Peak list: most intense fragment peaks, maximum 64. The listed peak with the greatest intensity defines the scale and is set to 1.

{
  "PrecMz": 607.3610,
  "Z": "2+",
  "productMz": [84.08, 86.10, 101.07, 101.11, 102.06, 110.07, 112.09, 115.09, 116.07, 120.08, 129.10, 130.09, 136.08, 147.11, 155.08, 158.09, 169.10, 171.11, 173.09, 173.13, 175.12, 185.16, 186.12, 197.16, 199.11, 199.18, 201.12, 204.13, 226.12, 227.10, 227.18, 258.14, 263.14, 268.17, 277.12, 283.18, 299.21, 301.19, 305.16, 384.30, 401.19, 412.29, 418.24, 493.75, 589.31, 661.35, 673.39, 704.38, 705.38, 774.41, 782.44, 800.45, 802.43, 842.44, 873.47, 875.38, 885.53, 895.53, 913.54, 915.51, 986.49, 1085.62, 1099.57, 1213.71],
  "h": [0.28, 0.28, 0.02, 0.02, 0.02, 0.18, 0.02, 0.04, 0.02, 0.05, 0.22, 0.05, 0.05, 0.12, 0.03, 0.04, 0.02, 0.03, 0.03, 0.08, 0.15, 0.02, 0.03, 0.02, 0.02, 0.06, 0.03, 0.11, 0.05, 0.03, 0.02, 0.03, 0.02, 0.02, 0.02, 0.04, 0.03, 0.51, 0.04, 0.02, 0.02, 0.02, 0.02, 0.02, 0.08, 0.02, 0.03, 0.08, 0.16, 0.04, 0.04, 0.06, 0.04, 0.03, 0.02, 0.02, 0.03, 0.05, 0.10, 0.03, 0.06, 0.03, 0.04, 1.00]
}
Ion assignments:
84.08	Imm-K-NH3
86.10	Imm-L/I
101.11	a1
102.06	Imm-E
129.10	y1-H2O
130.09	y1-NH3
147.11	y1
169.10	b2-NH3
186.12	b2
204.13	y2
268.17	internal LPG
283.18	y3-H2O
299.21	b3
301.19	y3
384.30	a4
412.29	b4
673.39	y7
782.44	b8-H2O
800.45	b8
802.43	y8
895.53	b9-H2O
913.54	b9
915.51	y9
1085.62	y11
1213.71	prec
Call: KGLLETASLPGK, 0.99
Calculated monoisotopic mass: 1212.7078 Da; Error: -0.3 ppm; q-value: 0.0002; Protein match: DNA gyrase subunit B (gyrBR2, A0ABY3Z3I6); Position in protein: 440-451

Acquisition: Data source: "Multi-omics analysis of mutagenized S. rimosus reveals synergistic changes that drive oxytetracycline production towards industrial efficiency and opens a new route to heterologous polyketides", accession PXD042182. The origin of the sample is Streptomyces rimosus subsp. rimosus. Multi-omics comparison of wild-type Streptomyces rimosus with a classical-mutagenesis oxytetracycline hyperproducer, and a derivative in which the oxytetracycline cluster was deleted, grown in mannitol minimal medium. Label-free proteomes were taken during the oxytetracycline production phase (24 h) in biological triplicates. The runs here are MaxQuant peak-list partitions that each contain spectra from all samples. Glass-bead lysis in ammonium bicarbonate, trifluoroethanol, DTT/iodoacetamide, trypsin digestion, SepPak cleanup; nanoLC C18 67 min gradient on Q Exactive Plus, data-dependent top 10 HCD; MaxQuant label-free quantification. The sample: material: cells. Cleavage enzyme: trypsin. The peak lists were processed by MaxQuant, which moves fragments of known charge to their 1+ m/z.